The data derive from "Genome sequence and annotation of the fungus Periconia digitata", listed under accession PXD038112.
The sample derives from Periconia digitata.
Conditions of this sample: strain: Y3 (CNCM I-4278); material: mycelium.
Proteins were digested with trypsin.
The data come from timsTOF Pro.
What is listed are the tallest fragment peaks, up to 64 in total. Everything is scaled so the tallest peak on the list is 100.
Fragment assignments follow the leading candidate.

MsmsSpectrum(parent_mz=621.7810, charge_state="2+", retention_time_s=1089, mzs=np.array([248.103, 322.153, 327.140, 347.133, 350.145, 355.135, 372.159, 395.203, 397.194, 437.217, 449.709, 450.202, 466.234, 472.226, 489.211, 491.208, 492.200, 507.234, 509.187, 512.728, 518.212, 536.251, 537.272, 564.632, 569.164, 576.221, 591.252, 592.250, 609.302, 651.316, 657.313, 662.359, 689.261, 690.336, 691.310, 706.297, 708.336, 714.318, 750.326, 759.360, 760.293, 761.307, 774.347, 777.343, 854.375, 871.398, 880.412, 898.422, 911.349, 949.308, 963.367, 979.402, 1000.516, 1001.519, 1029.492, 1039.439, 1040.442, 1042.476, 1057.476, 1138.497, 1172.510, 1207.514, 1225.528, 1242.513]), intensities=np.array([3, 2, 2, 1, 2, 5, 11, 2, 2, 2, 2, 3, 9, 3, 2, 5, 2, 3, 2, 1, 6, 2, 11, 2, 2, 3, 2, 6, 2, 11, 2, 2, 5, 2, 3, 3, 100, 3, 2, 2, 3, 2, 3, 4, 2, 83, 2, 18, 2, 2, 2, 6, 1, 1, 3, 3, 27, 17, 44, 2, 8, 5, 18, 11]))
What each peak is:
708.336: y7
871.398: y8
1057.476: y9
1040.442: y9-NH3
372.159: b3
651.316: y6
537.272: y5
466.234: y4
518.212: b4-NH3
592.250: b5
689.261: b6-NH3
355.135: b3-NH3
777.343: b7
760.293: b7-NH3
691.310: y7-NH3
706.297: b6
395.203: y3
854.375: y8-NH3
322.153: internal-WY-CO
350.145: internal-WY
Top hit: ANWYGNAAGYR
Estimated confidence: very strong, 99%
Mods: none | Molecular formula: C56H75N17O16 | Precursor mass error: -8.3 ppm | Share of listed intensity explained: 67% | Backbone bonds with an ion: 7 of 10 | Precursor neutral mass: 1241.547 Da | Specificity: one end was not made by the enzyme